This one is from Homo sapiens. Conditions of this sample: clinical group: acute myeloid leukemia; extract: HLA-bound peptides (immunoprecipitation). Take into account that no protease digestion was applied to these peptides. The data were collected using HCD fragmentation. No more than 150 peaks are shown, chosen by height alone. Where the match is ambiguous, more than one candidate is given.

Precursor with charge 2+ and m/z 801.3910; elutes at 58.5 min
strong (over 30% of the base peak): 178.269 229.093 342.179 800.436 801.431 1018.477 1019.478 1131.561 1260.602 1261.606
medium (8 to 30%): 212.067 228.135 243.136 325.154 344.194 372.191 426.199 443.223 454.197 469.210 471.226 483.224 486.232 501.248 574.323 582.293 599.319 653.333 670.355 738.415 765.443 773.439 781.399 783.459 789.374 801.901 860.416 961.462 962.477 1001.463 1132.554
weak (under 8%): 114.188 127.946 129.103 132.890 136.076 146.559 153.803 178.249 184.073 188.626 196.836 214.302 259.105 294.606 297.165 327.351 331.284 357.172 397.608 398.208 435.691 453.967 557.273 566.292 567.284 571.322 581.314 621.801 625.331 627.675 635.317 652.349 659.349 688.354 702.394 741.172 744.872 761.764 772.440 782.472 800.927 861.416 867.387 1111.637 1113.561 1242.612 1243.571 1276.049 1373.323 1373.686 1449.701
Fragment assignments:
y9+	1018.477
y11+	1260.602
b2+	229.093
y10+	1131.561
y11+ M+1	1261.606
y9+ M+1	1019.478
b3+	342.179
y10+ M+1	1132.554
y7+	860.416
y8+	961.462
b4+	471.226
int(NI)	228.135
b2-NH3+	212.067
y6+	789.374
y9-NH3+	1001.463
int(IE)	243.136
b3-NH3+	325.154
y3+	501.248
b4-NH3+	454.197
y11-H2O+	1242.612
y10++	566.292
y12+	1373.686
b5-NH3+	567.284
y10-H2O++	557.273
y11-NH3+	1243.571
immonium Y	136.076
y7+ M+1	861.416
y11-H2O++	621.801
y10-H2O+	1113.561
Hits:
1. NNIELGTACGKYYR (prob. 0.99)
Modifications: none
Chemical formula: C69H108N20O22S
Precursor mass error: +0.4 ppm
Protein's organism: Homo sapiens
Precursor neutral mass: 1600.767 Da
Order not fixed by the main ion series: C9-K11, Y12-R14